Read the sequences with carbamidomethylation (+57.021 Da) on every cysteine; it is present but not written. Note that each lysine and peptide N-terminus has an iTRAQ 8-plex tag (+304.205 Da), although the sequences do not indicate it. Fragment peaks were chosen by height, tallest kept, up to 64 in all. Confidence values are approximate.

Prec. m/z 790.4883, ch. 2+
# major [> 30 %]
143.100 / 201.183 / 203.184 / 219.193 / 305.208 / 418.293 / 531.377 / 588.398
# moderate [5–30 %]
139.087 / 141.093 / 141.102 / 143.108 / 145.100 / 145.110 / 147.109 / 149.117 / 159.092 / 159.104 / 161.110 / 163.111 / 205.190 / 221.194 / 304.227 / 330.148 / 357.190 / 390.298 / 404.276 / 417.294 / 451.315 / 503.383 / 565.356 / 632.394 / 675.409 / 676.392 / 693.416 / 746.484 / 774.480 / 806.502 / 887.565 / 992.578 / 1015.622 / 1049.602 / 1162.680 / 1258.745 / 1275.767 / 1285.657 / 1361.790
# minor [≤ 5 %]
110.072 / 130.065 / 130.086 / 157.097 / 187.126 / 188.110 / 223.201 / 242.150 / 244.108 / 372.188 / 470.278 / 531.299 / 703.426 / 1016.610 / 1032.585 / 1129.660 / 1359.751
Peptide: LLGWIQNK
Chance of being right: 0.99
Competing matches: n/a
Modifications: only the fixed ones | Formula: C60[13C]14H122N18[15N]2O17 | Mass error: -5.5 ppm | Backbone bonds with an ion: 7 of 7 | Measured neutral mass: 1578.962 Da | Residues whose order the peaks leave open: none
Fragment matches: 159.092 [imm W]; 242.150 [IQ internal]; 244.108 [GW internal]; 305.208 [cleaved tag]; 357.190 [LGW internal]; 390.298 [a1]; 418.293 [b1]; 451.315 [y1]; 503.383 [a2]; 531.377 [b2]; 565.356 [y2]; 588.398 [b3]; 675.409 [y3-H2O]; 676.392 [y3-NH3]; 693.416 [y3]; 746.484 [a4]; 774.480 [b4]; 806.502 [y4]; 887.565 [b5]; 992.578 [y5]; 1015.622 [b6]; 1032.585 [y6-NH3]; 1049.602 [y6]; 1129.660 [b7]; 1162.680 [y7]

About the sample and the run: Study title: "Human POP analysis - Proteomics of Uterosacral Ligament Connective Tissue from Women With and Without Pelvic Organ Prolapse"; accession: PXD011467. The sample was obtained from Homo sapiens. The sample: material: uterosacral ligament connective tissue. Proteolysis was carried out with trypsin. What were the spectra measured on? Q Exactive.